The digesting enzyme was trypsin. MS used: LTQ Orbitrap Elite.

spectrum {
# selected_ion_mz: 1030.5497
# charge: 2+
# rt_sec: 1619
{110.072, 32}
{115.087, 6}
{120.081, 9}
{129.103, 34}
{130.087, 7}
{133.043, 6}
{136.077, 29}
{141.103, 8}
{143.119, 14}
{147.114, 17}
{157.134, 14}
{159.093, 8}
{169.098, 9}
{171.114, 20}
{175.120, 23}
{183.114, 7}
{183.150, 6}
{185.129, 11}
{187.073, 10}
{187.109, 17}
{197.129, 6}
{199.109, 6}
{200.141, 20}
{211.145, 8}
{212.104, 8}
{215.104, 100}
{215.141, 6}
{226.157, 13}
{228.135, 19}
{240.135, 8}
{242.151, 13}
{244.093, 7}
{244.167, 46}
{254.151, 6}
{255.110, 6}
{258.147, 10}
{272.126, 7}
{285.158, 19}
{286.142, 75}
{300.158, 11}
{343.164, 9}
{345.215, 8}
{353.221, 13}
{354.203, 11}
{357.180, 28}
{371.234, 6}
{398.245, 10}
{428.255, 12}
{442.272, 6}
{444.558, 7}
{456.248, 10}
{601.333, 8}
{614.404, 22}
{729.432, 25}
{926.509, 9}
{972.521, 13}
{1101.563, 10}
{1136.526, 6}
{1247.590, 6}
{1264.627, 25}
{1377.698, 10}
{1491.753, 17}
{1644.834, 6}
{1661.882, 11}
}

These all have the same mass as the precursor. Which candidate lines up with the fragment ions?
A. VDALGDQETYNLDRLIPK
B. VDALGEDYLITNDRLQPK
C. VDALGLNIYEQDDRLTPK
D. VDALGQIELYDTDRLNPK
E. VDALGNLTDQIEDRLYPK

C

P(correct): 99%
Peak identities: 147.11 y_1; 244.17 y_2; 345.22 y_3; 614.40 y_5; 729.43 y_6; 972.52 y_8; 1101.56 y_9; 1264.63 y_10; 1377.70 y_11; 1491.75 y_12; 215.10 b_2; 286.14 b_3; 456.25 b_5; 129.10 y_1-H2O; 130.09 y_1-NH3; 226.16 y_2-H2O; 1247.59 y_10-NH3; 1644.83 y_14-NH3; 187.11 a_2; 258.15 a_3; 428.26 a_5; 143.12 int. LG-CO; 157.13 int. AL-CO; 171.11 int. LG; 185.13 int. AL; 187.07 int. DA; 197.13 int. LT-H2O; 199.11 int. TP; 200.14 int. LN-CO; 215.14 int. LT; 228.14 int. LN; 242.15 int. ALG; 244.09 int. QD; 285.16 int. GLN; 300.16 int. DAL; 357.18 int. DALG; 398.25 int. LGLN; 136.08 immonium Y